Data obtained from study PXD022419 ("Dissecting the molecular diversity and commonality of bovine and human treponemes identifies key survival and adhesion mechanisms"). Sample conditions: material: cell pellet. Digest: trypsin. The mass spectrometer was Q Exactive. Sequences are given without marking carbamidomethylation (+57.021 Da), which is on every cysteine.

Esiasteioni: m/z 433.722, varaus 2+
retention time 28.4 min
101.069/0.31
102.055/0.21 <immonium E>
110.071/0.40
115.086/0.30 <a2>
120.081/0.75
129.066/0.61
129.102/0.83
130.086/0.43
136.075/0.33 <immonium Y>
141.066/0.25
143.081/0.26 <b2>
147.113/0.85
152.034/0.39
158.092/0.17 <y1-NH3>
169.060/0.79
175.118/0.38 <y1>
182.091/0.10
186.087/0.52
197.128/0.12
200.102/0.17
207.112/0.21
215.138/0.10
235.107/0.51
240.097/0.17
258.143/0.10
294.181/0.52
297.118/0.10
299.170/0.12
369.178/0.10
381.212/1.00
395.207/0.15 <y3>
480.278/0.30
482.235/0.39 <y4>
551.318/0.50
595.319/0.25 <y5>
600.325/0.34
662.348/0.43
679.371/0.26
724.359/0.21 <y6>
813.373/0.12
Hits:
1. AAEISGYR - secure, 99%
Bond coverage: 5 of 7; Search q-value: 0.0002; Protein: Transcriptional repressor (HMPREF9195_01439, A0AA87NLN7); Protein positions: 106-113; Precursor neutral mass: 865.429 Da
Likely also present: GQQAVSFK, charge 2, m/z 432.73; its peaks: 147.11 is y1, 186.09 is b2, 294.18 is y2, 381.21 is y3, 480.28 is y4, 551.32 is y5, 679.37 is y6